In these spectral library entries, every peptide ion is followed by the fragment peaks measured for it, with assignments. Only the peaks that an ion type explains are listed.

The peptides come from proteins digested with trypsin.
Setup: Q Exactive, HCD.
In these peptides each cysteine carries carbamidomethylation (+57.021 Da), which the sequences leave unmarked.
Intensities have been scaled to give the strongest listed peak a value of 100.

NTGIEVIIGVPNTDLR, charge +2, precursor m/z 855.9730
143.119 3 internal GI-CO
171.114 3 internal GI
175.119 5 y1
188.104 4 a2
198.088 3 b2-H2O
199.073 3 b2-NH3
216.099 36 b2
229.119 2 internal EV
243.136 2 internal IE
255.109 8 b3-H2O
272.162 2 internal TGI
273.120 22 b3
288.204 40 y2
300.156 5 internal GIE
342.204 3 internal IEV
358.210 8 a4
369.180 3 b4-NH3
386.205 9 b4
399.225 4 internal GIEV
401.205 5 internal TGIE
403.232 2 y3
428.181 2 internal PNTD
487.255 2 y4-NH3
497.237 7 b5-H2O
498.224 7 b5-NH3
515.248 15 b5
586.318 5 a6
596.303 11 b6-H2O
597.294 16 b6-NH3
614.316 18 b6
698.345 6 y6-NH3
699.407 2 a7
709.389 10 b7-H2O
710.376 15 b7-NH3
715.375 75 y6
727.403 7 b7
814.445 19 y7
822.475 2 b8-H2O
823.459 6 b8-NH3
871.466 100 y8
880.480 4 b9-NH3
897.500 2 b9
984.550 70 y9
1097.636 58 y10
1196.703 24 y11
1307.736 2 y12-H2O
1325.748 27 y12
1495.847 3 y14
Confidence: 99%